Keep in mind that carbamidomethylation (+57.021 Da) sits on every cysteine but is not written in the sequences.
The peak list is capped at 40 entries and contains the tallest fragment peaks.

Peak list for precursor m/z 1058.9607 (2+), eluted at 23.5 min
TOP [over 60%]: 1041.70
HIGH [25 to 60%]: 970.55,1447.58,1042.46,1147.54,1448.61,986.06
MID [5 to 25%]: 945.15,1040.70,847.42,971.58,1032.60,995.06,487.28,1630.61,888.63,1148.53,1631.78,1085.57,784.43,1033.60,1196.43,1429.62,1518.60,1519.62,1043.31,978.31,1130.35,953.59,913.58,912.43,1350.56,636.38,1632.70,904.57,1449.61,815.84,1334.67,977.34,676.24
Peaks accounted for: y8 970.55 | y12 1447.58 | b11 1147.54 | y12 iso1 1448.61 | b18²⁺ 986.06 | y17²⁺ 945.15 | y8 iso1 971.58 | b10 1032.60 | y4 487.28 | b15 1630.61 | y16²⁺ 888.63 | b11 iso1 1148.53 | b15 iso1 1631.78 | y9 1085.57 | y6 784.43 | b10 iso1 1033.60 | y10-NH3 1196.43 | y12-H2O 1429.62 | y13 1518.60 | y13 iso1 1519.62 | y7 913.58 | y11 1350.56 | b9 904.57 | y11²⁺ 676.24
Peptide: NNLGAEAPHQN(deam)GECHPNEK
How sure: very high, 99%
Modifications: deamidation on N11; Chemical formula: C85H129N29O33S; Theoretical neutral mass: 2115.9028 Da; Protein match: Heat shock protein 105 kDa (Hsph1, Q61699); Position in protein: 832-850; Species: Mus musculus; Residues the ladder does not order: G4-E6, C14-H15, P16-E18

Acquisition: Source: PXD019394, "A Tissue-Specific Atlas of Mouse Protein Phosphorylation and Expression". In terms of species, the sample is from Mus musculus. Conditions of this sample: run type: fraction series; material: brain; extract: whole proteome, in-gel tryptic digest; fraction: 5. Digest: trypsin. Instrument: LTQ Orbitrap (fragmentation by CID). Low-resolution MS/MS; allow 0.5 m/z on fragment masses.